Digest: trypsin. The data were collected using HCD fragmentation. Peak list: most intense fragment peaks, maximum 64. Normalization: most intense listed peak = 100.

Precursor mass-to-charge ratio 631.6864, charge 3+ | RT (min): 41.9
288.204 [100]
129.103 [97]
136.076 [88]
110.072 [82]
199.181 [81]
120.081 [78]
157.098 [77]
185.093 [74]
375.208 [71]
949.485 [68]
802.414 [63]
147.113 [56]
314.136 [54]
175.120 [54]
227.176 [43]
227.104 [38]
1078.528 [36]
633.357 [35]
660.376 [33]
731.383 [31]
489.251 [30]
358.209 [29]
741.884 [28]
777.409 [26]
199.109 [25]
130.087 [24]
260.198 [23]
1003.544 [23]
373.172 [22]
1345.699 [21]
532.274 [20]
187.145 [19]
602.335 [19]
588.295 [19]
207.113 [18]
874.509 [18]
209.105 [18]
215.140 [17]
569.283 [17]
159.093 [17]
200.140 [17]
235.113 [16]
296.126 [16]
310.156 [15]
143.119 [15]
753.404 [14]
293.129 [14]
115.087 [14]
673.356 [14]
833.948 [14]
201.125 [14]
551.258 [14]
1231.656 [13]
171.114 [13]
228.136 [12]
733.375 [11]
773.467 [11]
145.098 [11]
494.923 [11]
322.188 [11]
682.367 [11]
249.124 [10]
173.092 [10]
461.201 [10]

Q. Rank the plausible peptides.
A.
- LILAHNDIETLKEDLR (confidence 99%)

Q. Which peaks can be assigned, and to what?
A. 110.072 is H immonium; 175.120 is y1; 199.181 is a2; 227.176 is b2; 288.204 is y2; 322.188 is internal-LAH; 373.172 is internal-KED; 532.274 is y4; 660.376 is y5; 673.356 is y11 2+; 733.375 is y12-NH3 2+; 741.884 is y12 2+; 773.467 is y6; 777.409 is y13 2+; 833.948 is y14 2+; 874.509 is y7; 1003.544 is y8; 1231.656 is y10; 1345.699 is y11
Probable second peptide in the scan: SPEFAEINPMK, 2+, precursor 631.81. Ions: 147.113 is y1; 185.093 is b2; 314.136 is b3; 375.208 is y3; 489.251 is y4; 602.335 is y5; 731.383 is y6; 802.414 is y7; 949.485 is y8; 1078.528 is y9